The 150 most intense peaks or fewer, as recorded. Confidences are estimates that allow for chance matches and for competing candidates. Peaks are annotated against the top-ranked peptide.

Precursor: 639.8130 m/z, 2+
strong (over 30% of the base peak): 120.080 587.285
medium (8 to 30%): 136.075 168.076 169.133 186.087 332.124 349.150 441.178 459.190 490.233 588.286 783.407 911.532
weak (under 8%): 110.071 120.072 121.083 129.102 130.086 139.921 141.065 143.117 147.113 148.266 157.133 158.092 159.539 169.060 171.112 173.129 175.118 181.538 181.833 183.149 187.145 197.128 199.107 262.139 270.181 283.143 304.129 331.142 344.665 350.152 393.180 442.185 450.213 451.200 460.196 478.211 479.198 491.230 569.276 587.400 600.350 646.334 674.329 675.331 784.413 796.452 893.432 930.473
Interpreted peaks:
m/z 120.080: imm F
m/z 121.083: imm F isotope
m/z 129.102: y1-H2O
m/z 130.086: y1-NH3
m/z 136.075: imm Y
m/z 147.113: y1
m/z 158.092: a2
m/z 168.076: b2-H2O
m/z 169.060: b2-NH3
m/z 169.133: internal PV-CO
m/z 186.087: b2
m/z 197.128: internal PV
m/z 262.139: y2
m/z 331.142: b3-H2O
m/z 332.124: b3-NH3
m/z 349.150: b3
m/z 350.152: b3 isotope
m/z 393.180: y3
m/z 441.178: internal PPMD
m/z 442.185: internal PPMD isotope
m/z 478.211: b4-H2O
m/z 490.233: y4
m/z 569.276: y5-H2O
m/z 587.285: y5
m/z 588.286: y5 isotope
m/z 674.329: b6-H2O
m/z 675.331: b6-H2O isotope
m/z 783.407: y7
m/z 784.413: y7 isotope
m/z 930.473: y8
Best match: QGYFPVPPMDK, 99%
Mods: none
Chemical formula: C60H87N13O16S
Monoisotopic mass: 1277.6114 Da
Precursor error: +0.0 ppm
Share of listed intensity explained: 74%
Bond coverage: 8 of 10
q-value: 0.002

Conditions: The sample under study is from Methylomirabilis (SeqCode). Sample details: treatment: methane-dependent complete denitrification; method: LC-MS/MS data-dependent acquisition. Digestion was done with trypsin. Acquired with HCD fragmentation.